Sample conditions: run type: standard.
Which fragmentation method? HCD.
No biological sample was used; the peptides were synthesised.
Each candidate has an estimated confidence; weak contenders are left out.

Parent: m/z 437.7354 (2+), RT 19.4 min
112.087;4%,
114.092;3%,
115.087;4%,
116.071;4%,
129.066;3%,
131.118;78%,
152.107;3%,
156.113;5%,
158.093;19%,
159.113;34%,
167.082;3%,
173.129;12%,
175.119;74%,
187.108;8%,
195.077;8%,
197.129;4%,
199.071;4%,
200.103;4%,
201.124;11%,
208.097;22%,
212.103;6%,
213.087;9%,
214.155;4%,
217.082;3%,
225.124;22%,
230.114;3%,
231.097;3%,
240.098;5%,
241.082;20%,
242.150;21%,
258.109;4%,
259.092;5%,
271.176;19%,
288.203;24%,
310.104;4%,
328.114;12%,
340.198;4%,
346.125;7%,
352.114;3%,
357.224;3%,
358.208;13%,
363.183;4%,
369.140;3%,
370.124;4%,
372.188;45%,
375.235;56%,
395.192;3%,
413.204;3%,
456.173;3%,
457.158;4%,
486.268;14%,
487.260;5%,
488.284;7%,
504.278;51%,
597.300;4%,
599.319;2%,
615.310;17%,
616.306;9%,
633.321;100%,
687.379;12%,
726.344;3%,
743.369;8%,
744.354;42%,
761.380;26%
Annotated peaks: y5 633.32 | y1 175.12 | y3 375.24 | y4 504.28 | y6-H2O++ 372.19 | y6-NH3 744.35 | y6 761.38 | y2 288.20 | b2-NH3 225.12 | b2 242.15 | int(EE-H2O) 241.08 | y1-NH3 158.09 | y2-NH3 271.18 | y5-H2O 615.31 | y4-H2O 486.27 | y3-NH3 358.21 | int(EES-H2O) 328.11 | int(SL-CO) 173.13 | int(SL) 201.12 | y6-H2O 743.37 | int(EES) 346.13 | int(EE) 259.09 | int(QE-H2O) 240.10 | int(QE) 258.11 | imm R-NH3 112.09 | int(ES-H2O) 199.07 | a2 214.16 | int(QE-CO) 230.11 | int(EE-CO) 231.10 | int(ES) 217.08 | y3-H2O 357.22
Proposed peptide: LQEESLR (prob. 99%)
Modifications: none
Calculated monoisotopic mass: 873.4556 Da
Matched intensity: 70%
Bond coverage: 6 of 6
Precursor neutral mass: 873.456 Da
Order taken from the database: none